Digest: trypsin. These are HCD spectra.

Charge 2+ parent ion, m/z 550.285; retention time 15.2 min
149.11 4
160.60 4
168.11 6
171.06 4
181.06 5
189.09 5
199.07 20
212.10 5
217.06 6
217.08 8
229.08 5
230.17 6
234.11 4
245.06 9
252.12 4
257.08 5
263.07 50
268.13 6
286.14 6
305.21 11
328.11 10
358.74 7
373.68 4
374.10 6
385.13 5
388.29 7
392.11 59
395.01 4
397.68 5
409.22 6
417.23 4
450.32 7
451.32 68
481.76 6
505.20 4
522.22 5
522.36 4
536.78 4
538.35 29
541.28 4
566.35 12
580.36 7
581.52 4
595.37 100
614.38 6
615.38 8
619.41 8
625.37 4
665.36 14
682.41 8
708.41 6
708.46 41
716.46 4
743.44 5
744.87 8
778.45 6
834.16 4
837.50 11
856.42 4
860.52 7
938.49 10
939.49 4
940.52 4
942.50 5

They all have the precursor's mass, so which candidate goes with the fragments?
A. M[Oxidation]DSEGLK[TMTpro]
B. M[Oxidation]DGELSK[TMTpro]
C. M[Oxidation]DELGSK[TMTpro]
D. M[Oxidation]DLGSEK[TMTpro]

C, i.e. M[Oxidation]DELGSK[TMTpro].

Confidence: 98%
Fragment matches:
mz,ion
199.07,b2-CH4SO
245.06,b2-H2O
263.07,b2
305.21,cleaved tag
328.11,b3-CH4SO
374.10,b3-H2O
392.11,b3
451.32,y1
505.20,b4
538.35,y2
541.28,precursor-H2O²⁺
595.37,y3
708.46,y4
837.50,y5